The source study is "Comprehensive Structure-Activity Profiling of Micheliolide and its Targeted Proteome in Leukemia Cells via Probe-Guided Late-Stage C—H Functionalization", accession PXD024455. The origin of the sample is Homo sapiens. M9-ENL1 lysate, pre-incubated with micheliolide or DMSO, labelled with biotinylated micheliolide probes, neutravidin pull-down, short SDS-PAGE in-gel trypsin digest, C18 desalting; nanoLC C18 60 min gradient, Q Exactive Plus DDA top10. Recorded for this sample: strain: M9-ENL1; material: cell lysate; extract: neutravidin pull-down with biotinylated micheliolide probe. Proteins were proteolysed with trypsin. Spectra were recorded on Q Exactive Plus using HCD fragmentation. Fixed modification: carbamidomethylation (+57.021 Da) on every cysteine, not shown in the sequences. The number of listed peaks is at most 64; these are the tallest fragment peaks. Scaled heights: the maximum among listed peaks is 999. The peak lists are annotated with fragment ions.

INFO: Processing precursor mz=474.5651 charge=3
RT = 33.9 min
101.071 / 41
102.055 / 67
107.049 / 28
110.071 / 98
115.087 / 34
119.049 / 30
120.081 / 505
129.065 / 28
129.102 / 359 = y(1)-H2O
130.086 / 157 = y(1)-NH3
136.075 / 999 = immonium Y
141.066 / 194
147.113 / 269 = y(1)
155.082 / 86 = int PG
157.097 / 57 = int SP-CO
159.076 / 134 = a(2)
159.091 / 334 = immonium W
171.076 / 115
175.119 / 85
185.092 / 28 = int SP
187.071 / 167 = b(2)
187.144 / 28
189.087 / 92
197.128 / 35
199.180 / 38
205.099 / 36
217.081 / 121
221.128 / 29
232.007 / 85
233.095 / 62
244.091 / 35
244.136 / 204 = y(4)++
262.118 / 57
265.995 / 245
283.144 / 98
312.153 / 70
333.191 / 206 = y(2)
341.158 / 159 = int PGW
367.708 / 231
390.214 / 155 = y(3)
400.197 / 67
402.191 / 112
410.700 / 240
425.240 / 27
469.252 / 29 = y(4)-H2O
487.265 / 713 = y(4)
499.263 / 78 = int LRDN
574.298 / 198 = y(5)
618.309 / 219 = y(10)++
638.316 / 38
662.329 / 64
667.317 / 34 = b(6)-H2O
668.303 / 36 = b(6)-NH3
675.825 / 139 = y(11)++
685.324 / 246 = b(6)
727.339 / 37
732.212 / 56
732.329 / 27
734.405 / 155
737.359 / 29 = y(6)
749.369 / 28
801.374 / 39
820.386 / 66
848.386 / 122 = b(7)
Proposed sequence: ADLRDNYSPGWK (99%)
Modified residues: none
Formula: C63H92N18O20
Calculated mass: 1420.6735 Da
Share of listed intensity explained: 60%
Bonds covered: 8 of 11
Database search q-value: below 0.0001
Measured neutral mass: 1420.673 Da